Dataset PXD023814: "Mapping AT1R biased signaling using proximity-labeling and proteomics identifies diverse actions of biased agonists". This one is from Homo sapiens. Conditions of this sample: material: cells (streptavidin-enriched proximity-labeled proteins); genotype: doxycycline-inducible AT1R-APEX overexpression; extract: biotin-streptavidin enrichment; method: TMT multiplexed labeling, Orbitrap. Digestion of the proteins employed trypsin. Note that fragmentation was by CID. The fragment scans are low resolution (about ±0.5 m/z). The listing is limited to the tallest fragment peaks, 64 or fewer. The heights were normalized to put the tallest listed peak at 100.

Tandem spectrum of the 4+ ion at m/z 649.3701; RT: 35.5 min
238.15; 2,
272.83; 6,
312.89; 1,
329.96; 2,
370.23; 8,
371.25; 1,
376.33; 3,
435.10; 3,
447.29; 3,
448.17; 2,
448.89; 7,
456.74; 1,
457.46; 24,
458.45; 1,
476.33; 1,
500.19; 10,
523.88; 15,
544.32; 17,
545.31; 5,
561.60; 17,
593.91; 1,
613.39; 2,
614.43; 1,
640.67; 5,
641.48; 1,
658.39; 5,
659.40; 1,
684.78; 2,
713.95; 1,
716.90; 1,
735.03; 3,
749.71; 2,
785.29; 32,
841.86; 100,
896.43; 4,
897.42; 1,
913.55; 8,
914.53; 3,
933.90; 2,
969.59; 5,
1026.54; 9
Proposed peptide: [+229.1629]-C[+57.0215]K[+229.1629]PEPELNAAIPSANPAK[+229.1629]
ID confidence: 0.99
Formula: C106[13C]12H195N26[15N]3O33S
Intensity explained: 70%
Cleavages seen: 7 of 17
Cleavage: one end was not made by the enzyme
Residues whose order the peaks leave open: C1-A9, P12-A14
Ions assigned: 841.86 b11(2+) | 785.29 b10(2+) | 457.46 y7(2+) | 544.32 y3 | 1026.54 y8 | 913.55 y7 | 272.83 y3(2+) | 545.31 y3+i | 658.39 y4 | 896.43 y7-NH3 | 376.33 y1 | 914.53 y7+i | 447.29 y2 | 749.71 b9(2+) | 659.40 y4+i | 897.42 y7-NH3+i